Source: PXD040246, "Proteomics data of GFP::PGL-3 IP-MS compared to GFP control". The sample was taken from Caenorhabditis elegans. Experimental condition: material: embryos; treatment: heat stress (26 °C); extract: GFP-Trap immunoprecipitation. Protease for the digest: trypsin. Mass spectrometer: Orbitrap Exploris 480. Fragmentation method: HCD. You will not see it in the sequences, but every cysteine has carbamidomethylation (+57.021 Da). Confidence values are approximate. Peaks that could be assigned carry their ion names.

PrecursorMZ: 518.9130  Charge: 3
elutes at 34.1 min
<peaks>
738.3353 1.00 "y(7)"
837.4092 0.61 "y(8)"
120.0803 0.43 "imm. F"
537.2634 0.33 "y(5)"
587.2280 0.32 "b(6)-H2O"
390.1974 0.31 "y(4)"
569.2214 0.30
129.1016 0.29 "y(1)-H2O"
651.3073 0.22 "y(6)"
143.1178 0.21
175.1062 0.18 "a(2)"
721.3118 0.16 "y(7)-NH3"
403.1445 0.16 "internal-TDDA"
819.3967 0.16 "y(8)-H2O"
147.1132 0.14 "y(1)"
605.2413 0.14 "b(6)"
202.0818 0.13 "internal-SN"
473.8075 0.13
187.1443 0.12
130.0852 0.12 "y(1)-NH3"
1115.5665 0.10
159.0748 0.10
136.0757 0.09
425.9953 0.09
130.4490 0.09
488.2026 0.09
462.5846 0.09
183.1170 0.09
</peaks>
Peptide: TTTDDAIVSNFGGEK
Posterior probability: 99%
Elemental formula: C65H103N17O27
Error: -2.4 ppm
Cleavages seen: 7 of 14
From protein: Ubiquitin carboxyl-terminal hydrolase 7 (math-33, Q7JKC3)